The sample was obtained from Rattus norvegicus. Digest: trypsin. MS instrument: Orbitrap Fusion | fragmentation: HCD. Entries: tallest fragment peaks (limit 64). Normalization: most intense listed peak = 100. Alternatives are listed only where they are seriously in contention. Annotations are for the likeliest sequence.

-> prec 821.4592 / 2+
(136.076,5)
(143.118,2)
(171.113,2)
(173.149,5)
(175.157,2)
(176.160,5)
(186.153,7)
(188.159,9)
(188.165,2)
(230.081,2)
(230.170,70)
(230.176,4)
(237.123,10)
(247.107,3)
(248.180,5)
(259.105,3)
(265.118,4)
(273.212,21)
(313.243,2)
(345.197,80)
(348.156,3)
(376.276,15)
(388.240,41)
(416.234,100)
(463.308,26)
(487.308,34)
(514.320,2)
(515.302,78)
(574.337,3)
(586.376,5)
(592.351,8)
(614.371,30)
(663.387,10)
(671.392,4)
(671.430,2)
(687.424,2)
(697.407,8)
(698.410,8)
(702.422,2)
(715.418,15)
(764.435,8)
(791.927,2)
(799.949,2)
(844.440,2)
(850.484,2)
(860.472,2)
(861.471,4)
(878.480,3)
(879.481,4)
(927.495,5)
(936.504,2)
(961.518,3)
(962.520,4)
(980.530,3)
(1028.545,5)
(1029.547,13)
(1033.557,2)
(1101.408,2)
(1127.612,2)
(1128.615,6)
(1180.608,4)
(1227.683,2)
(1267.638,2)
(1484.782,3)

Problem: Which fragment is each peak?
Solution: {"y1": 376.276, "y2": 463.308, "y3": 592.351, "y4": 663.387, "y5": 764.435, "y6": 927.495, "y7": 1028.545, "y8": 1127.612, "b1": 345.197, "b2": 416.234, "b3": 515.302, "b4": 614.371, "b5": 715.418, "b6": 878.480, "y3-H2O": 574.337, "b5-H2O": 697.407, "b6-H2O": 860.472, "b7-H2O": 961.518, "a2": 388.240, "a3": 487.308, "a4": 586.376, "a5": 687.424, "a6": 850.484, "internal AV-CO": 143.118, "internal AV": 171.113, "internal TY-CO": 237.123, "internal TY-H2O": 247.107, "internal TY": 265.118, "Imm-Y": 136.076, "cleaved tag": 230.170, "b7-H2O iso1": 962.520}

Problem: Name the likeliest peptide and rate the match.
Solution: [TMT6plex]-DAVVTYTAESK[TMT6plex] (near certain)

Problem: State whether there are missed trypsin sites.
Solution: The peptide contains none.

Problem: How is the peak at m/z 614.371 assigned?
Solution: m/z 614.371 is due to b4, that is, the first 4 residues (DAVV), charge 1+.

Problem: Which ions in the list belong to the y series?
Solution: y1, y2, y3, y4, y5, y6, y7 and y8.

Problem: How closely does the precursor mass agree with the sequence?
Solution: The error is +0.7 ppm, given a calculated m/z of 821.4586.